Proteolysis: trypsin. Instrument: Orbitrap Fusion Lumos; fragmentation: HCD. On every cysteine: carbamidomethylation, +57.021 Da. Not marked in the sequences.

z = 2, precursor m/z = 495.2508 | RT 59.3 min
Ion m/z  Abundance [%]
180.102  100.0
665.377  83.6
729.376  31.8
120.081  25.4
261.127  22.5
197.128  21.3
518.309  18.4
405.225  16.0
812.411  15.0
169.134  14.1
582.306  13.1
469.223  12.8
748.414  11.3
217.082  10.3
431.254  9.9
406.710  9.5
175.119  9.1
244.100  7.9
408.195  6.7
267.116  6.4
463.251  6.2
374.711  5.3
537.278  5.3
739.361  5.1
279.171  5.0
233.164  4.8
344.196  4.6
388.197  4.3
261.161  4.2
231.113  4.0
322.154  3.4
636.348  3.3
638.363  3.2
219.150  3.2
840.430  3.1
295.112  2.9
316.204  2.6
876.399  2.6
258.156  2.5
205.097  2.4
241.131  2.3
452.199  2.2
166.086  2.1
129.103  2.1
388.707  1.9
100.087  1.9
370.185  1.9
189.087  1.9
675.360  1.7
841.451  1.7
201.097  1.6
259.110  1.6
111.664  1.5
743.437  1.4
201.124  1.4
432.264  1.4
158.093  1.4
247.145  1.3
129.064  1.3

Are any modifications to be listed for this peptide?
Yes, namely oxidation on M2 and oxidation on M6.

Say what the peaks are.
y5-CH4SO (665.377); y5 (729.376); imm F (120.081); b2 (261.127); b2-CH4SO (197.128); y4-CH4SO (518.309); y3-CH4SO (405.225); y6-CH4SO (812.411); y4 (582.306); y3 (469.223); y1 (175.119); b3 (408.195); prec-CH4SO²⁺ (463.251); b3-CH4SO (344.196); y2 (322.154); y2-CH4SO (258.156); y3-NH3 (452.199); y1-NH3 (158.093)

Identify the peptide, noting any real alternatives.
LM(ox)FIFM(ox)R (very strong, 99%)

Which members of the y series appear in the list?
y1, y2, y3, y4 and y5.

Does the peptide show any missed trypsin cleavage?
Zero.

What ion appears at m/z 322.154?
The signal at m/z 322.154 is annotated y2: the last 2 residues (MR), charge 1+.